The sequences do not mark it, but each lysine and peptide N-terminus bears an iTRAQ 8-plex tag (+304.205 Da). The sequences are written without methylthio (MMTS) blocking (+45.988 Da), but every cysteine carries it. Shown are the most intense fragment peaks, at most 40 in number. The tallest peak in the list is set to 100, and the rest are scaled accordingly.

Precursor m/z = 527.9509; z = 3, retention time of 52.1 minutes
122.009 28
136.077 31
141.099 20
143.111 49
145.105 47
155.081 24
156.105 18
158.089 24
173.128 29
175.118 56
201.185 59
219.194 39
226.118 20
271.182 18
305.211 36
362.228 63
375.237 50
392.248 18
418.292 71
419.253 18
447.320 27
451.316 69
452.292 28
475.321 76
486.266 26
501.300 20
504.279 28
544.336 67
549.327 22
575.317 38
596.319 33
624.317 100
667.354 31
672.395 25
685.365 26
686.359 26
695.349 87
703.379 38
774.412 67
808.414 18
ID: GLCAIAQAESLR (0.99)
PTMs: only the fixed ones; Formula: C59[13C]7H116N19[15N]O20S2; Calculated mass: 1580.8321 Da; Intensity explained: 44%; Bonds covered: 9 of 11; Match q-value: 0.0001; From protein: Small ribosomal subunit protein uS3 (RPS3, P23396); Species: Homo sapiens; Observed mass: 1580.831 Da; Order taken from the database: G1-L2, S10-L11
Labelled peaks:
mz,ion
175.118,y1
375.237,y3
504.279,y4
575.317,y5
703.379,y6
774.412,y7
475.321,b2
624.317,b3
695.349,b4
486.266,y4-18
685.365,y6-18
447.320,a2
596.319,a3
305.211,whole tag

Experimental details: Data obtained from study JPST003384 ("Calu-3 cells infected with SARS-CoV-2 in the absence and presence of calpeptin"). The sample was taken from Homo sapiens. Sample conditions: strain: Calu-3; material: cells. Enzyme: trypsin. The instrument used was TripleTOF 5600.